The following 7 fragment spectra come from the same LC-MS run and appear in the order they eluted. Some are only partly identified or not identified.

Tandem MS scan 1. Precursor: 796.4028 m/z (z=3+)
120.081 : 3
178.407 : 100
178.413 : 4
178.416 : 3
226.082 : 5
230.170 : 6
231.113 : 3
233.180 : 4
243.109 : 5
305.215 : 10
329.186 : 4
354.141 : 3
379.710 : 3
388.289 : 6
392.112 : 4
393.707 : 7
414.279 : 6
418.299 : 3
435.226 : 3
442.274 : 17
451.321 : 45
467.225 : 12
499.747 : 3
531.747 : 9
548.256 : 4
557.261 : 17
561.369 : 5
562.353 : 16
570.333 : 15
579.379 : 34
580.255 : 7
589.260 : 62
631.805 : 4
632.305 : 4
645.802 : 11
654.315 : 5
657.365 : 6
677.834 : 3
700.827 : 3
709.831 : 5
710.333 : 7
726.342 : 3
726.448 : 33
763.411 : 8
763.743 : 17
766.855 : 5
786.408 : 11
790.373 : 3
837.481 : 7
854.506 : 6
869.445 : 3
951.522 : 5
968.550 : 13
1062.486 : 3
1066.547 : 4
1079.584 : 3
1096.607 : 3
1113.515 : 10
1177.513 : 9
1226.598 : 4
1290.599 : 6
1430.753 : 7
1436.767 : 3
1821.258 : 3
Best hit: (tmtpro)-HQSEM(ox)EDLQNQFQK(tmtpro) via the M+1 peak
Conf.: high
Calculated mass: 2385.1880 Da
Cleavages seen: 13 of 13
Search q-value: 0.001
Fragment ions:
120.081 : 3 <F immonium>
178.407 : 100 <none>
178.413 : 4 <none>
178.416 : 3 <none>
226.082 : 5 <none>
230.170 : 6 <none>
231.113 : 3 <none>
233.180 : 4 <none>
243.109 : 5 <internal QN>
305.215 : 10 <cleaved tag>
329.186 : 4 <b3^2>
354.141 : 3 <none>
379.710 : 3 <none>
388.289 : 6 <none>
392.112 : 4 <internal M(ox)ED>
393.707 : 7 <b4^2>
414.279 : 6 <a1>
418.299 : 3 <none>
435.226 : 3 <none>
442.274 : 17 <b1>
451.321 : 45 <y1>
467.225 : 12 <b5^2>
499.747 : 3 <none>
531.747 : 9 <b6^2>
548.256 : 4 <none>
557.261 : 17 <none>
561.369 : 5 <y2-H2O>
562.353 : 16 <y2-NH3>
570.333 : 15 <b2>
579.379 : 34 <y2>
580.255 : 7 <b7-H2O^2>
589.260 : 62 <b7^2>
631.805 : 4 <none>
632.305 : 4 <none>
645.802 : 11 <b8^2>
654.315 : 5 <none>
657.365 : 6 <b3>
677.834 : 3 <none>
700.827 : 3 <b9-H2O^2>
709.831 : 5 <b9^2>
710.333 : 7 <b9^2 iso1>
726.342 : 3 <none>
726.448 : 33 <y3>
763.411 : 8 <none>
763.743 : 17 <none>
766.855 : 5 <b10^2>
786.408 : 11 <b4>
790.373 : 3 <none>
837.481 : 7 <y4-NH3>
854.506 : 6 <y4>
869.445 : 3 <b5-CH4SO>
951.522 : 5 <y5-NH3>
968.550 : 13 <y5>
1062.486 : 3 <b6>
1066.547 : 4 <none>
1079.584 : 3 <y6-NH3>
1096.607 : 3 <y6>
1113.515 : 10 <b7-CH4SO>
1177.513 : 9 <b7>
1226.598 : 4 <b8-CH4SO>
1290.599 : 6 <b8>
1430.753 : 7 <none>
1436.767 : 3 <none>
1821.258 : 3 <none>

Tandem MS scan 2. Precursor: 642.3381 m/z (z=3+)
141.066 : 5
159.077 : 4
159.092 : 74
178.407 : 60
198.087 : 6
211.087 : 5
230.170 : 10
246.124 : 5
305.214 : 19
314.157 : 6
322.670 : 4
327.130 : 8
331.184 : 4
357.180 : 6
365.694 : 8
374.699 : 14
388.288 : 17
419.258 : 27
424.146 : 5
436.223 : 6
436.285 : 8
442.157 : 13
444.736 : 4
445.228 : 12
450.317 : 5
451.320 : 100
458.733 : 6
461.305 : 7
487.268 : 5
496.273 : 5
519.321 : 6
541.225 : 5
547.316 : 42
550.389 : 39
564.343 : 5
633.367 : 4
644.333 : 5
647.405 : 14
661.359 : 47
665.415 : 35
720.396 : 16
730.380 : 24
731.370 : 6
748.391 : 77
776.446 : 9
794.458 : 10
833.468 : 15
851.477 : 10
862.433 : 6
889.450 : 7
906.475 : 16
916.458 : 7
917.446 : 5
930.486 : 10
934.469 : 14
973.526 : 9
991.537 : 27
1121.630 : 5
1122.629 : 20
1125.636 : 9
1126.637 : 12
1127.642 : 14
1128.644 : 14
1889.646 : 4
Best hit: no peptide assigned

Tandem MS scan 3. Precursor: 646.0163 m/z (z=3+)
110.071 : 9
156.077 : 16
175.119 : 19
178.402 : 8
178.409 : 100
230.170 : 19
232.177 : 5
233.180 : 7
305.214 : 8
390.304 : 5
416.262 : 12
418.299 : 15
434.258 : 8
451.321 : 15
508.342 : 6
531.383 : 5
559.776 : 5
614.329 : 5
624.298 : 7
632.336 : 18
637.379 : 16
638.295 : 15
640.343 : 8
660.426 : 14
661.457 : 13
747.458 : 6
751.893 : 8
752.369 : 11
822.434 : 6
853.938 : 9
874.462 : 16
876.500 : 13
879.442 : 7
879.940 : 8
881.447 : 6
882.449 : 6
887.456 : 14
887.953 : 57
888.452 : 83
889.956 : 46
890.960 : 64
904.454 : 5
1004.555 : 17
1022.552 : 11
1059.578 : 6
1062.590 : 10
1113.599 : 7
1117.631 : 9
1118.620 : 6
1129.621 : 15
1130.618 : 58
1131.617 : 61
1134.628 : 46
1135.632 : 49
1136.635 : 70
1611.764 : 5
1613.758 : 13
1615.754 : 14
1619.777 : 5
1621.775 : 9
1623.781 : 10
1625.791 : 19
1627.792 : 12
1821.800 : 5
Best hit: unassigned

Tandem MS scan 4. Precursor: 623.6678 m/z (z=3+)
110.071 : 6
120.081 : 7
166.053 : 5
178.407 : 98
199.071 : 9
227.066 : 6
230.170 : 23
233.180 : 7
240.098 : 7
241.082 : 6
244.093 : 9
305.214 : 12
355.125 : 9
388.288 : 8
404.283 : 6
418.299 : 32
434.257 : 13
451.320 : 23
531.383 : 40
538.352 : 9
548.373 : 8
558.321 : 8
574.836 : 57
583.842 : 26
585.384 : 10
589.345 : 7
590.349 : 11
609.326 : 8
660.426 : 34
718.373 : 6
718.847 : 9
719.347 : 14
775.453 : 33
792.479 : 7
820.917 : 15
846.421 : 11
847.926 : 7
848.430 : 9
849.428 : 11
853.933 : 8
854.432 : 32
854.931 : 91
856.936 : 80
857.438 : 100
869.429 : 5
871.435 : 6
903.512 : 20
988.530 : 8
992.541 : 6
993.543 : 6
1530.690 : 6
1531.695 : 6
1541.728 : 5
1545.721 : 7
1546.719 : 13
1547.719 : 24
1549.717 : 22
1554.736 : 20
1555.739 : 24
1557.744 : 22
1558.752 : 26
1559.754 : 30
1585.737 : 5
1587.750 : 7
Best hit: no reliable match

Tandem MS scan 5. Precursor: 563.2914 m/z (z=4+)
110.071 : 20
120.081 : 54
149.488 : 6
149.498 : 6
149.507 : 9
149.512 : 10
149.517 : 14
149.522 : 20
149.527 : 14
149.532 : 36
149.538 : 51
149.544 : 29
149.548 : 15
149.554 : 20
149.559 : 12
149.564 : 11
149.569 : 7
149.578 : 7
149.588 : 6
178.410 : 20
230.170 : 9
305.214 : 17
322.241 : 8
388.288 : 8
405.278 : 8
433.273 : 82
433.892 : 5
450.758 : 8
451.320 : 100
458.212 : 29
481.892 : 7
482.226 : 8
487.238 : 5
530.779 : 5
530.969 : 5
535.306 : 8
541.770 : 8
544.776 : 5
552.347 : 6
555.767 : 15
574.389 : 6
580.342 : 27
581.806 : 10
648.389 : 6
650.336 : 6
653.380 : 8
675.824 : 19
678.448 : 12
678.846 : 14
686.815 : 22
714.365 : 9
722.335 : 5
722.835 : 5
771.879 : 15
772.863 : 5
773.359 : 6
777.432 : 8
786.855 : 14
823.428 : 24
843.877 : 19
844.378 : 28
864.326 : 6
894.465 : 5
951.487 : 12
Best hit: (tmtpro)-QFQDAGHFDAENIK(tmtpro) with a sodium ion in place of a proton (+21.982 Da) (unlocalised)
Conf.: fairly high
Fragment ions:
110.071 : 20 <H immonium>
120.081 : 54 <F immonium>
149.488 : 6 <none>
149.498 : 6 <none>
149.507 : 9 <none>
149.512 : 10 <none>
149.517 : 14 <none>
149.522 : 20 <none>
149.527 : 14 <none>
149.532 : 36 <none>
149.538 : 51 <none>
149.544 : 29 <none>
149.548 : 15 <none>
149.554 : 20 <none>
149.559 : 12 <none>
149.564 : 11 <none>
149.569 : 7 <none>
149.578 : 7 <none>
149.588 : 6 <none>
178.410 : 20 <none>
230.170 : 9 <none>
305.214 : 17 <cleaved tag>
322.241 : 8 <none>
388.288 : 8 <none>
405.278 : 8 <a1>
433.273 : 82 <b1>
433.892 : 5 <y8^3>
450.758 : 8 <none>
451.320 : 100 <y1>
458.212 : 29 <none>
481.892 : 7 <none>
482.226 : 8 <none>
487.238 : 5 <none>
530.779 : 5 <none>
530.969 : 5 <none>
535.306 : 8 <none>
541.770 : 8 <none>
544.776 : 5 <b7^2>
552.347 : 6 <a2>
555.767 : 15 <none>
574.389 : 6 <none>
580.342 : 27 <b2>
581.806 : 10 <y7^2>
648.389 : 6 <none>
650.336 : 6 <y8^2>
653.380 : 8 <none>
675.824 : 19 <none>
678.448 : 12 <y3>
678.846 : 14 <y9^2>
686.815 : 22 <b9^2>
714.365 : 9 <y10^2>
722.335 : 5 <b10^2>
722.835 : 5 <b10^2 iso1>
771.879 : 15 <y11^2>
772.863 : 5 <none>
773.359 : 6 <none>
777.432 : 8 <none>
786.855 : 14 <b11^2>
823.428 : 24 <b4>
843.877 : 19 <b12^2>
844.378 : 28 <b12^2 iso1>
864.326 : 6 <none>
894.465 : 5 <b5>
951.487 : 12 <b6>

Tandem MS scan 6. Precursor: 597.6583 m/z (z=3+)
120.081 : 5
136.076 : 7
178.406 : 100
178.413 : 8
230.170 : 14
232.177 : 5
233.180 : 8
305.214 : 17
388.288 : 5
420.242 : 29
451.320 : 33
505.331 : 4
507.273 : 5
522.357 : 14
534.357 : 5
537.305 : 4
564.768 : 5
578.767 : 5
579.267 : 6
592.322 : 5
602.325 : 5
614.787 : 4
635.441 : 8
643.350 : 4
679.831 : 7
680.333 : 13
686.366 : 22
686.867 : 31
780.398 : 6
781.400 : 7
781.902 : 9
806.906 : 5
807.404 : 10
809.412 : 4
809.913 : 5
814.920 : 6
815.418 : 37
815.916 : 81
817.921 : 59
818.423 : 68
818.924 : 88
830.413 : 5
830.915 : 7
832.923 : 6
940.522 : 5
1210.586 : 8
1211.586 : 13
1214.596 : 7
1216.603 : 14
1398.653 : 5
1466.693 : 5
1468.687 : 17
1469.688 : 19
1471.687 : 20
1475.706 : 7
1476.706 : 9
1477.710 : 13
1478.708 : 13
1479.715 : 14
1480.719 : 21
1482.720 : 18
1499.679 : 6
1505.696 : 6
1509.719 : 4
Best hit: none found

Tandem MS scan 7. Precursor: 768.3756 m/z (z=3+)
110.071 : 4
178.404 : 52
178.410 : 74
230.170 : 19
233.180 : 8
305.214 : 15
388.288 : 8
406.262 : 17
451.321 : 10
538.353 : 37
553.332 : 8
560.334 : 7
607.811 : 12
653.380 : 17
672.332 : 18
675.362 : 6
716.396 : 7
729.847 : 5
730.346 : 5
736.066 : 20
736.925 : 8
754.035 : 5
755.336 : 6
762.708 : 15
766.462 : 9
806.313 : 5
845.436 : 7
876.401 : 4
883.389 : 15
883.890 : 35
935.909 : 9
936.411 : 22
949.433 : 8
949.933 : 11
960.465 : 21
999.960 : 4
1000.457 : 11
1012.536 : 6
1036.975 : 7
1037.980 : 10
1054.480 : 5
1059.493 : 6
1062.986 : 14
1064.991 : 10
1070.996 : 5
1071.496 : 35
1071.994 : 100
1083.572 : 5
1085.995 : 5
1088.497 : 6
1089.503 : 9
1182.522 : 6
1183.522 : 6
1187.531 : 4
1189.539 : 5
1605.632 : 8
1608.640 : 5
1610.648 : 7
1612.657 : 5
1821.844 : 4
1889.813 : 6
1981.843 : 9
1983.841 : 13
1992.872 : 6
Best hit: (tmtpro)-TFYEDEMASHLDSK(tmtpro) + a sodium ion in place of a proton (+21.982 Da) (site open)
Conf.: fairly high
Fragment ions:
110.071 : 4 <H immonium>
178.404 : 52 <none>
178.410 : 74 <none>
230.170 : 19 <none>
233.180 : 8 <none>
305.214 : 15 <cleaved tag>
388.288 : 8 <none>
406.262 : 17 <b1>
451.321 : 10 <y1>
538.353 : 37 <y2>
553.332 : 8 <b2>
560.334 : 7 <none>
607.811 : 12 <y8^2>
653.380 : 17 <none>
672.332 : 18 <y9^2>
675.362 : 6 <y3>
716.396 : 7 <b3>
729.847 : 5 <y10^2>
730.346 : 5 <y10^2 iso1>
736.066 : 20 <none>
736.925 : 8 <none>
754.035 : 5 <none>
755.336 : 6 <none>
762.708 : 15 <prec-NH3^3>
766.462 : 9 <none>
806.313 : 5 <none>
845.436 : 7 <b4>
876.401 : 4 <none>
883.389 : 15 <b12^2>
883.890 : 35 <none>
935.909 : 9 <none>
936.411 : 22 <none>
949.433 : 8 <y13^2>
949.933 : 11 <y13^2 iso1>
960.465 : 21 <b5>
999.960 : 4 <none>
1000.457 : 11 <none>
1012.536 : 6 <y6>
1036.975 : 7 <none>
1037.980 : 10 <none>
1054.480 : 5 <none>
1059.493 : 6 <none>
1062.986 : 14 <none>
1064.991 : 10 <none>
1070.996 : 5 <none>
1071.496 : 35 <b6-H2O>
1071.994 : 100 <none>
1083.572 : 5 <y7>
1085.995 : 5 <none>
1088.497 : 6 <none>
1089.503 : 9 <b6>
1182.522 : 6 <none>
1183.522 : 6 <none>
1187.531 : 4 <none>
1189.539 : 5 <none>
1605.632 : 8 <none>
1608.640 : 5 <none>
1610.648 : 7 <none>
1612.657 : 5 <none>
1821.844 : 4 <none>
1889.813 : 6 <none>
1981.843 : 9 <none>
1983.841 : 13 <none>
1992.872 : 6 <none>

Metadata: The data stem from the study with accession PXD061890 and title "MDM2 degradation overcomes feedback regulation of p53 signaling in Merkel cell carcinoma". Sample: Homo sapiens. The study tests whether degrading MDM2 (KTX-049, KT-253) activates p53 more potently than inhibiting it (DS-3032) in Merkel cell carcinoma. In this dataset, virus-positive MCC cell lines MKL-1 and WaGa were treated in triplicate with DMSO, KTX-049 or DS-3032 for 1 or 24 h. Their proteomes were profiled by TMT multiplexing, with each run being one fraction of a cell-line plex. Protease for the digest: trypsin. The measurements used Orbitrap Fusion Lumos as the mass spectrometer and HCD for fragmentation.